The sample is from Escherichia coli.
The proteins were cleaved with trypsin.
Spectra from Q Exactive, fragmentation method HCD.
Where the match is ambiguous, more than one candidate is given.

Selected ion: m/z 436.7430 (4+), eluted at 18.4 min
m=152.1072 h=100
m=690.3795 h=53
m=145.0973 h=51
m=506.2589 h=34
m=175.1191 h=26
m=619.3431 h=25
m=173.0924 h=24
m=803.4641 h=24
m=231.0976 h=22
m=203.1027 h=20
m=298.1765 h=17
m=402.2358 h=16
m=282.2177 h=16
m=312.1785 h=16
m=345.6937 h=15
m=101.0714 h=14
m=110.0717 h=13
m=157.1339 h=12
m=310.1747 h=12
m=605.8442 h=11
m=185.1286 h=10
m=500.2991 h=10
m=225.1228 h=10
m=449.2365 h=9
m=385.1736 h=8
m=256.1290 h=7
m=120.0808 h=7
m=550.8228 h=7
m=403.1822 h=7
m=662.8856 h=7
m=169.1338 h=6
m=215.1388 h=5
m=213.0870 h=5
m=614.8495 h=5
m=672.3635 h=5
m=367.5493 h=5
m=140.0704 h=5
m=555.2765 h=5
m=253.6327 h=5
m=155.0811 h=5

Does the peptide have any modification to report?
Yes, this peptide has crotonylation on K9.

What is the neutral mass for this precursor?
1742.943 Da. Working: subtract the proton mass 1.00728 from the m/z, then multiply by 4.

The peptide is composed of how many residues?
It has 16 residues.

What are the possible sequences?
TATELGATK(cr)IALGHHR
Assignment confidence: confident, 99%

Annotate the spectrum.
690.3795 -> y6; 145.0973 -> a2; 506.2589 -> y4; 175.1191 -> y1; 619.3431 -> y5; 173.0924 -> b2; 803.4641 -> y7; 231.0976 -> internal TE; 203.1027 -> internal TE-CO; 298.1765 -> internal TK(cr); 402.2358 -> y7++; 312.1785 -> y2; 345.6937 -> y6++; 110.0717 -> imm H; 157.1339 -> internal IA-CO; 310.1747 -> y5++; 605.8442 -> y11-H2O++; 185.1286 -> internal IA; 500.2991 -> y8++; 225.1228 -> y3++; 449.2365 -> y3; 385.1736 -> b4-H2O; 256.1290 -> b3-H2O; 550.8228 -> y9++; 403.1822 -> b4; 213.0870 -> internal TE-H2O; 614.8495 -> y11++; 367.5493 -> y9+++; 555.2765 -> b6-H2O; 253.6327 -> y4++; 155.0811 -> b2-H2O